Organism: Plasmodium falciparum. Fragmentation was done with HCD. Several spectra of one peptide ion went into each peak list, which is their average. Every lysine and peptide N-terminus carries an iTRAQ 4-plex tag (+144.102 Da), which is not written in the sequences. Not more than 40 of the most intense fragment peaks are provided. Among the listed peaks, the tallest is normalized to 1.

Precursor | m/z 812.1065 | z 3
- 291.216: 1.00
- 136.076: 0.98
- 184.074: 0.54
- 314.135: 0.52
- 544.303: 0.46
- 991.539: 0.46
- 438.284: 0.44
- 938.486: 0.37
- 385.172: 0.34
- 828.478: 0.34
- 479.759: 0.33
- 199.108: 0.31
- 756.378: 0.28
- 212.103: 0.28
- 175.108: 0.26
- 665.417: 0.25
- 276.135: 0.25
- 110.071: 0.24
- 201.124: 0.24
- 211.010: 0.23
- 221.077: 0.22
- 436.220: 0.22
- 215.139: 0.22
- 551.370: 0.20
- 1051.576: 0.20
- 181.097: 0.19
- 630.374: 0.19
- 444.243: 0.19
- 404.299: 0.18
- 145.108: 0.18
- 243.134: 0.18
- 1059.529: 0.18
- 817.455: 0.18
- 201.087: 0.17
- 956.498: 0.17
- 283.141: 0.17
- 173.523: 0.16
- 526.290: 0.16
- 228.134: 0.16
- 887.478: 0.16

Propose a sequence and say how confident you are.
VWNPDLSLFQVYYNLFK
Certainty: 0.99

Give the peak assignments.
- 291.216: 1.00 y1
- 136.076: 0.98 imm Y
- 184.074: 0.54 ?
- 314.135: 0.52 ?
- 544.303: 0.46 b3
- 991.539: 0.46 y6
- 438.284: 0.44 y2
- 938.486: 0.37 b7-H2O
- 385.172: 0.34 ?
- 828.478: 0.34 y5
- 479.759: 0.33 ?
- 199.108: 0.31 ?
- 756.378: 0.28 b5
- 212.103: 0.28 int. NP
- 175.108: 0.26 ?
- 665.417: 0.25 y4
- 276.135: 0.25 int. FQ
- 110.071: 0.24 ?
- 201.124: 0.24 int. LS
- 211.010: 0.23 ?
- 221.077: 0.22 ?
- 436.220: 0.22 ?
- 215.139: 0.22 ?
- 551.370: 0.20 y3
- 1051.576: 0.20 b8-H2O
- 181.097: 0.19 ?
- 630.374: 0.19 ?
- 444.243: 0.19 ?
- 404.299: 0.18 ?
- 145.108: 0.18 intact tag
- 243.134: 0.18 ?
- 1059.529: 0.18 ?
- 817.455: 0.18 ?
- 201.087: 0.17 ?
- 956.498: 0.17 b7
- 283.141: 0.17 ?
- 173.523: 0.16 ?
- 526.290: 0.16 b3-H2O
- 228.134: 0.16 int. QV
- 887.478: 0.16 ?

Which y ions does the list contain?
y1, y2, y3, y4, y5 and y6.